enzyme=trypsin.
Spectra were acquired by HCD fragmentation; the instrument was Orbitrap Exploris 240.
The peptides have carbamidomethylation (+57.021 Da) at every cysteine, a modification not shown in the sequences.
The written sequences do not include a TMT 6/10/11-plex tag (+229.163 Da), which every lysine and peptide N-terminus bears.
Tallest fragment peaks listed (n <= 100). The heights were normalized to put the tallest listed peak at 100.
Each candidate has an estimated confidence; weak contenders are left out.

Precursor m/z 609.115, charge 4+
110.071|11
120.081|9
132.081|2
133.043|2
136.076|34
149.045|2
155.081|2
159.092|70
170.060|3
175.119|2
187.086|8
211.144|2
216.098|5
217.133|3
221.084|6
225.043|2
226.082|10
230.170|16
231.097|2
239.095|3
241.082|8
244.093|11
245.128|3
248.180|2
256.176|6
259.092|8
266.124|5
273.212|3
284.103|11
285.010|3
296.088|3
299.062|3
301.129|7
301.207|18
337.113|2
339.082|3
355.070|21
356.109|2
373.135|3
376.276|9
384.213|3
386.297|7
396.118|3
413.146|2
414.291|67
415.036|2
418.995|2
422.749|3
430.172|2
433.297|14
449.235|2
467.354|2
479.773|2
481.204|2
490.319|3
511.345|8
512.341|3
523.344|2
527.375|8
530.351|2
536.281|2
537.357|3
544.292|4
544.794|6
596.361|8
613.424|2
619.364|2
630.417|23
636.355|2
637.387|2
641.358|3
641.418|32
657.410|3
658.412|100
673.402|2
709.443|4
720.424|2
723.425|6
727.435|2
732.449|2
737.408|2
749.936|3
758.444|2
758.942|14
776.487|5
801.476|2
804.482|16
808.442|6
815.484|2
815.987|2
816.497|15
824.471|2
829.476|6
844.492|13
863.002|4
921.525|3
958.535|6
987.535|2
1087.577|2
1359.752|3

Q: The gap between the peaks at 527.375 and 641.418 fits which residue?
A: The residue mass of asparagine (N) is 114.043, which matches the gap of 114.043.

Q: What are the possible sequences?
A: AILNYIATKYDLYGK (secure, 99%)

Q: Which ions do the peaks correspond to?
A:
376.28 y1
433.30 y2
596.36 y3
709.44 y4
824.47 y5
987.54 y6
723.43 y8^2
758.94 y9^2
815.48 y10^2
636.36 y12^3
301.21 b1
414.29 b2
527.38 b3
641.42 b4
804.48 b5
863.00 b11^2
749.94 y9-H2O^2
273.21 a1
386.30 a2
613.42 a4
776.49 a5
512.34 internal ATK-H2O
530.35 internal ATK
737.41 internal TKYD
136.08 Y immonium
230.17 intact tag
815.99 y10^2 iso1

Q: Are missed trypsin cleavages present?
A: 1, after K9.

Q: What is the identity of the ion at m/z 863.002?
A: The identity of the m/z 863.002 peak is b11^2: the first 11 residues (AILNYIATKYD), charge 2+.